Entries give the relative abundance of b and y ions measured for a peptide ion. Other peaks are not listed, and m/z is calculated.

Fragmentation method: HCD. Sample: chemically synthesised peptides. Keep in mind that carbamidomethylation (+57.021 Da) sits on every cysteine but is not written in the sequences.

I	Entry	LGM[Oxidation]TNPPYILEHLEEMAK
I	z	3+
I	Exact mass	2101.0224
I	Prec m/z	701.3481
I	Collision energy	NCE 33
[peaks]
147.113/0.19 <y1>
171.113/0.12 <b2>
218.150/0.11 <y2>
318.148/0.11 <b3>
349.190/0.06 <y3>
419.196/0.04 <b4>
429.213/0.07 <y7^2>
478.233/0.04 <y4>
533.239/0.05 <b5>
606.818/0.03 <y10^2>
607.276/0.04 <y5>
688.350/0.05 <y11^2>
720.360/0.09 <y6>
736.876/0.25 <y12^2>
785.403/1.00 <y13^2>
842.424/0.05 <y14^2>
857.419/0.22 <y7>
966.466/0.05 <y16^2>
986.461/0.13 <y8>
1099.545/0.18 <y9>
1212.629/0.08 <y10>
1375.693/0.06 <y11>
1472.745/0.13 <y12>
1569.798/0.06 <y13>

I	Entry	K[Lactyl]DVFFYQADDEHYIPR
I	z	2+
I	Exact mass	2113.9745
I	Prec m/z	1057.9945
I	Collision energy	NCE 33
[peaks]
175.119/0.33 <y1>
272.172/0.51 <y2>
316.150/0.94 <b2>
385.256/0.21 <y3>
415.219/1.00 <b3>
548.319/0.16 <y4>
562.287/0.12 <b4>
685.378/0.37 <y5>
709.356/0.07 <b5>
814.421/0.49 <y6>
929.448/0.40 <y7>
1044.474/0.23 <y8>
1115.512/0.62 <y9>
1243.570/0.39 <y10>
1406.634/0.77 <y11>
1553.702/0.54 <y12>
1700.770/0.25 <y13>
1799.839/0.04 <y14>

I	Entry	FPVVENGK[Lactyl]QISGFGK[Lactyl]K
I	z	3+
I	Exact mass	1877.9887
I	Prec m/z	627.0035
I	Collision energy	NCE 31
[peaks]
147.113/0.73 <y1>
245.128/0.15 <b2>
276.163/0.13 <y4^2>
344.197/0.13 <b3>
347.229/0.36 <y2>
443.265/0.28 <b4>
468.761/0.06 <y8^2>
472.248/0.35 <b8^2>
536.277/0.06 <b9^2>
551.319/0.13 <y4>
572.308/0.14 <b5>
608.340/0.94 <y5>
686.351/0.14 <b6>
695.372/1.00 <y6>
718.873/0.05 <y12^2>
743.372/0.12 <b7>
768.407/0.13 <y13^2>
808.456/0.41 <y7>
936.515/0.23 <y8>
943.488/0.05 <b8>
1071.547/0.16 <b9>
1136.631/0.01 <y9>
1475.753/0.02 <b13>
1535.806/0.03 <y13>

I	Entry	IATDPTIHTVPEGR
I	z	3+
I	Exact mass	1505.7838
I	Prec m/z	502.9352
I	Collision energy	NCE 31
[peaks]
175.119/0.14 <y1>
181.095/0.08 <y3^2>
185.128/0.59 <b2>
229.622/0.01 <y4^2>
232.140/0.31 <y2>
286.176/0.07 <b3>
361.183/0.01 <y3>
398.209/0.23 <y7^2>
454.751/0.06 <y8^2>
458.236/0.39 <y4>
498.256/0.01 <b5>
505.275/0.03 <y9^2>
525.285/0.01 <b10^2>
553.801/1.00 <y10^2>
557.304/0.22 <y5>
599.304/0.06 <b6>
611.315/0.13 <y11^2>
638.333/0.01 <b12^2>
658.352/0.49 <y6>
661.839/0.23 <y12^2>
697.357/0.35 <y13^2>
795.411/0.55 <y7>
849.446/0.01 <b8>
908.495/0.13 <y8>
1009.543/0.03 <y9>
1106.595/0.06 <y10>

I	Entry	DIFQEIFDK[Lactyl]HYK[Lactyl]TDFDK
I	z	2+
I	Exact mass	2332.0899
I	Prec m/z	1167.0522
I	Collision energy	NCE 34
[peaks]
147.113/0.42 <y1>
229.118/1.00 <b2>
262.140/0.45 <y2>
376.187/0.38 <b3>
409.208/0.49 <y3>
504.245/0.25 <b4>
524.235/0.30 <y4>
625.283/0.40 <y5>
633.288/0.55 <b5>
825.399/0.43 <y6>
988.462/0.58 <y7>
1125.521/0.49 <y8>
1325.637/0.39 <y9>
1440.664/0.25 <y10>
1587.733/0.34 <y11>
1829.859/0.13 <y13>